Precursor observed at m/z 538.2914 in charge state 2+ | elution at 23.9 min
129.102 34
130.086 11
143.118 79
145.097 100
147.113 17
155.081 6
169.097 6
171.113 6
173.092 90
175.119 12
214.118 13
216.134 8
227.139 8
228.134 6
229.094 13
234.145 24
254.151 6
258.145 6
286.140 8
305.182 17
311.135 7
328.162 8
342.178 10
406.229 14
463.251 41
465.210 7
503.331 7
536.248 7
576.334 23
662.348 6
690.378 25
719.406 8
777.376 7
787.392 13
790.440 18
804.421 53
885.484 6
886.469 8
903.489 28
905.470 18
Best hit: TAVNNLGTASK - 99%
Formula: C44H78N14O17; Error: +1.2 ppm; Intensity explained: 84%; Bonds covered: 9 of 10; Residues the ladder does not order: T1-A2
Identified fragments: 147.113 is y1 +K, 234.145 is y2 +S, 305.182 is y3 +A, 406.229 is y4 +T, 463.251 is y5 +G, 576.334 is y6 +L, 690.378 is y7 +N, 804.421 is y8 +N, 903.489 is y9 +V, 173.092 is b2 +TA, 129.102 is y1-H2O, 130.086 is y1-NH3, 216.134 is y2-H2O, 787.392 is y8-NH3, 885.484 is y9-H2O, 886.469 is y9-NH3, 155.081 is b2-H2O, 254.151 is b3-H2O, 145.097 is a2, 143.118 is int AV-CO, 171.113 is int AV, 214.118 is int VN, 228.134 is int NL, 229.094 is int NN, 328.162 is int VNN, 342.178 is int NNL

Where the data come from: The sample derives from Homo sapiens. The sample: clinical group: histologically normal; time: adult; material: heart; extract: basic reversed-phase peptide fractionation; method: basic reversed-phase fractionation, LTQ Orbitrap Elite; fraction: 24. Precursors were fragmented using HCD.